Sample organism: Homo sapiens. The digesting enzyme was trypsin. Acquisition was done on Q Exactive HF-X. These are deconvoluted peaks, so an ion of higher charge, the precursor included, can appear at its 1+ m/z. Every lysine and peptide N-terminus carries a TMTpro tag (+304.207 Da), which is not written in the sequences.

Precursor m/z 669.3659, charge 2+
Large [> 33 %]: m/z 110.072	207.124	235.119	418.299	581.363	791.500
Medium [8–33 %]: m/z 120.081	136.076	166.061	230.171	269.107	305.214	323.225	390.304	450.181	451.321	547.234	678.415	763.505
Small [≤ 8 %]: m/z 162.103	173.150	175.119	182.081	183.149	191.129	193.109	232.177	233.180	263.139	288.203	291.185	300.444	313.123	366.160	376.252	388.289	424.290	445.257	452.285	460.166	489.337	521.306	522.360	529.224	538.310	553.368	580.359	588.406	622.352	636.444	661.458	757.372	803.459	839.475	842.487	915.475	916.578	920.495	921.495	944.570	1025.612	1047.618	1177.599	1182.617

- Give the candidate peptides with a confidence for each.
  IYPLPHMY
Confidence: 99%

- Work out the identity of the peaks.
  * 110.072 = H immonium
* 136.076 = Y immonium
* 182.081 = y1
* 207.124 = PH-CO internal
* 235.119 = PH internal
* 269.107 = HM internal
* 305.214 = intact tag
* 313.123 = y2
* 366.160 = PHM internal
* 390.304 = a1
* 418.299 = b1
* 445.257 = PLPH internal
* 450.181 = y3
* 529.224 = y4-H2O
* 547.234 = y4
* 553.368 = a2
* 581.363 = b2
* 678.415 = b3
* 757.372 = y6
* 763.505 = a4
* 791.500 = b4
* 1025.612 = b6

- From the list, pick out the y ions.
  y1, y2, y3, y4 and y6.